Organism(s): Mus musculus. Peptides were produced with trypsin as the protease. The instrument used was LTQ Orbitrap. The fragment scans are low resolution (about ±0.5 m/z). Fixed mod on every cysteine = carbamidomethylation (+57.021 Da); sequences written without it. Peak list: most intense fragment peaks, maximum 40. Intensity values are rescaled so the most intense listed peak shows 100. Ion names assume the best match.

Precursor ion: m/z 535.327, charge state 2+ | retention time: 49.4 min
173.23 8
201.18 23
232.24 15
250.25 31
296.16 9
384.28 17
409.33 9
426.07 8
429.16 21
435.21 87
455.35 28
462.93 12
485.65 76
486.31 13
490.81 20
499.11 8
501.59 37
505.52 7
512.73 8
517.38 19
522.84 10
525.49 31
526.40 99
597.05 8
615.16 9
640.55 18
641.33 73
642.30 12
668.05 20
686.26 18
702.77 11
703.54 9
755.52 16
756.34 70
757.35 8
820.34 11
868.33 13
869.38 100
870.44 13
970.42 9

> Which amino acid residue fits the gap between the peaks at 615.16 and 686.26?
The spacing of 71.10 matches alanine (A), whose residue mass is 71.04.

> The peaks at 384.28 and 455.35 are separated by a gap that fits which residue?
The distance between the peaks is 71.07, which fits the residue mass of alanine (A), 71.04.

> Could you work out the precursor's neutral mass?
Applying (m/z − 1.00728) × 2 yields 1068.639 Da.

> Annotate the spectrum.
201.18  b2+
250.25  y2+
296.16  b3-H2O+
384.28  y3+
426.07  y7-H2O++
429.16  b4+
435.21  y7++
455.35  y4+
485.65  y8++
526.40  precursor-H2O++
615.16  b5+
641.33  y5+
642.30  y5+ iso1
686.26  b6+
756.34  y6+
757.35  y6+ iso1
820.34  b7+
869.38  y7+
870.44  y7+ iso1
970.42  y8+

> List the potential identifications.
{"VTLDWAK(+6.02)PK(+6.02)": "secure"}

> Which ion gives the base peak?
Peak at m/z 869.38, assigned y7+: the last 7 residues (LDWAKPK), charge 1+.

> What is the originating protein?
Nucleolin (Ncl, P09405), residues 637 to 645.

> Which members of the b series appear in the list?
b2, b4, b5, b6 and b7.